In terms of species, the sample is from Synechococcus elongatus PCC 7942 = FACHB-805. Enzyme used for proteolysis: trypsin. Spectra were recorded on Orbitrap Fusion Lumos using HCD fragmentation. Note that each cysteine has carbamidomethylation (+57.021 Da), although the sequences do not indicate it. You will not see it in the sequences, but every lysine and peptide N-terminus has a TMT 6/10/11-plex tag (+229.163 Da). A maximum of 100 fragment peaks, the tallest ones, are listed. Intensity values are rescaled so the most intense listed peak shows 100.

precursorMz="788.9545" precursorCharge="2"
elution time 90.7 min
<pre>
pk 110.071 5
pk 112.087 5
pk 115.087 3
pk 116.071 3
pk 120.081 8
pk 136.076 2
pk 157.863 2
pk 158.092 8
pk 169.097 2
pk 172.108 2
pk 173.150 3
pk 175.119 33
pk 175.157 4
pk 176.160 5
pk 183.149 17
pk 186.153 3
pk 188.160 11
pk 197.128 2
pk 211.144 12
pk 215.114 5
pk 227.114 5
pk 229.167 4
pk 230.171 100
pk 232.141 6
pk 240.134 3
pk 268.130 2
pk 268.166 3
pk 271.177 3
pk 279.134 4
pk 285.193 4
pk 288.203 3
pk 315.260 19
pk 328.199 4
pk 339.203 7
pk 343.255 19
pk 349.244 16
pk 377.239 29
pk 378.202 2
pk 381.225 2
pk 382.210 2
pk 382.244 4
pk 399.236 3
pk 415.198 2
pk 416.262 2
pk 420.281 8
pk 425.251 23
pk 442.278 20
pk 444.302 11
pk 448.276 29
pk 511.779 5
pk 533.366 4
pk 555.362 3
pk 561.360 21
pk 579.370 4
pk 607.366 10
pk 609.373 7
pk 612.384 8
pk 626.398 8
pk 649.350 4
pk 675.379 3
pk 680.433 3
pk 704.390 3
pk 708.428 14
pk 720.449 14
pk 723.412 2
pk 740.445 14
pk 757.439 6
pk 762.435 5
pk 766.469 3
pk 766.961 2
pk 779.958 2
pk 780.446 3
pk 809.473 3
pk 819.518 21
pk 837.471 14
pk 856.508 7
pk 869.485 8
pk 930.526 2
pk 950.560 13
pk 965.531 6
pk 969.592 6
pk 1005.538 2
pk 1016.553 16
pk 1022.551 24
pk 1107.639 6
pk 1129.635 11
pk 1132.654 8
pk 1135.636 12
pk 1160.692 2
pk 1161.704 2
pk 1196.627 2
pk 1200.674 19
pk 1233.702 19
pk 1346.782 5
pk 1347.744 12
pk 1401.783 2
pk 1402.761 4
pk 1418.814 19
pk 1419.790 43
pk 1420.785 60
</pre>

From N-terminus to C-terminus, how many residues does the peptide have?
12 residues.

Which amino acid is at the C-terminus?
R, that is, arginine.

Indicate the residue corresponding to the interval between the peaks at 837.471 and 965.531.
A gap of 128.060 fits glutamine (Q), residue mass 128.059.

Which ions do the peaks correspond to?
intact tag: 230.171
y1: 175.119
b1: 377.239
b2: 448.276
b7: 1022.551
y4-NH3: 425.251
b3: 561.360
y4: 442.278
y11: 1200.674
y9: 1016.553
a1: 349.244
b5: 837.471
y7: 740.445
b4: 708.428
b8: 1135.636
y10: 1129.635
a2: 420.281
y6: 612.384
y1-NH3: 158.092
y8: 869.485
immonium F: 120.081
b6: 965.531
a8: 1107.639
y2: 232.141
immonium R-NH3: 112.087
y2-NH3: 215.114
a3: 533.366
y3-NH3: 328.199
y5: 555.362
a4: 680.433
internal GLP: 268.166
a5: 809.473
precursor-NH3++: 780.446
y7-NH3: 723.412
precursor-H2O++: 779.958

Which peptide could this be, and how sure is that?
FALFEQGLPLGR [0.99]
Another precursor seems to contribute: ITYLVMPIQLR, charge 2, m/z 788.48; its peaks: y2 288.203, y3 416.262, b2 444.302, b3 607.366, y5 626.398, b4 720.449, y6 757.439, b5 819.518, y7 856.508, b6 950.560, y8 969.592, y9 1132.654, b8 1160.692, y10 1233.702